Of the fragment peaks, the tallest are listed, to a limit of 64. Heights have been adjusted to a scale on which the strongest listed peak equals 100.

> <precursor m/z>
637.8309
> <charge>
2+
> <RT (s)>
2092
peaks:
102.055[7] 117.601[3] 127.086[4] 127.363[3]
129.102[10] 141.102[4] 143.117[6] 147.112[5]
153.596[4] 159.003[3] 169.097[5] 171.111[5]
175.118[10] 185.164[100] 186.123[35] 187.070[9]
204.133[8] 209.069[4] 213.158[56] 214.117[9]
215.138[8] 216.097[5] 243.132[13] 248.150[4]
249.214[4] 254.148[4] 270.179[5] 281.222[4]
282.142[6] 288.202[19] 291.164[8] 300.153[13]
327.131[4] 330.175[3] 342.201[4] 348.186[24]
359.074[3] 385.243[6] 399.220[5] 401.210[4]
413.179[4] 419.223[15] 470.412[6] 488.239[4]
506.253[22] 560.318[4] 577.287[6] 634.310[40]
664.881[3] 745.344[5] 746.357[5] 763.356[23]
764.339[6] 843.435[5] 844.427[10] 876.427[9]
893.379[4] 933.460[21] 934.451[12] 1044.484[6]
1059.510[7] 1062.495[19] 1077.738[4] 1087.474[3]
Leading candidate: VLEGLEGASAGSGK
Certainty: 99%
Mods: none
Chemical formula: C53H91N15O21
Calculated mass: 1273.6514 Da
Precursor mass error: -3.3 ppm
Explained intensity: 74%
From protein: ATP-binding protein (NITMOv2_0506, A0A0K2G8N2)
Taxon: Nitrospira moscoviensis
What each peak is:
  147.112 y1+ +K
  204.133 y2+ +G
  291.164 y3+ +S
  348.186 y4+ +G
  419.223 y5+ +A
  506.253 y6+ +S
  577.287 y7+ +A
  634.310 y8+ +G
  763.356 y9+ +E
  876.427 y10+ +L
  933.460 y11+ +G
  1062.495 y12+ +E
  213.158 b2+ +VL
  342.201 b3+ +E
  399.220 b4+ +G
  129.102 y1-H2O+
  186.123 y2-H2O+
  330.175 y4-H2O+
  401.210 y5-H2O+
  488.239 y6-H2O+
  745.344 y9-H2O+
  1044.484 y12-H2O+
  185.164 a2+
  143.117 int GL-CO
  171.111 int GL
  187.070 int EG
  215.138 int LE-CO
  216.097 int GAS
  243.132 int LE
  282.142 int LEG-H2O
  300.153 int LEG
  102.055 Imm-E

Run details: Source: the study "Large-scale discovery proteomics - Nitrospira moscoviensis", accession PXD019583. This sample is of Nitrospira moscoviensis origin. Conditions of this sample: run type: fraction series; strain: M-1; genome: NZ_CP011801.1; material: cells; medium: NOB mineral salts medium with nitrite; setting: membrane bioreactor, steady state; extract: soluble protein fraction, high pH reversed-phase fractionated; fraction: high pH fraction 2. Digestion was done with trypsin. MS used: Q Exactive.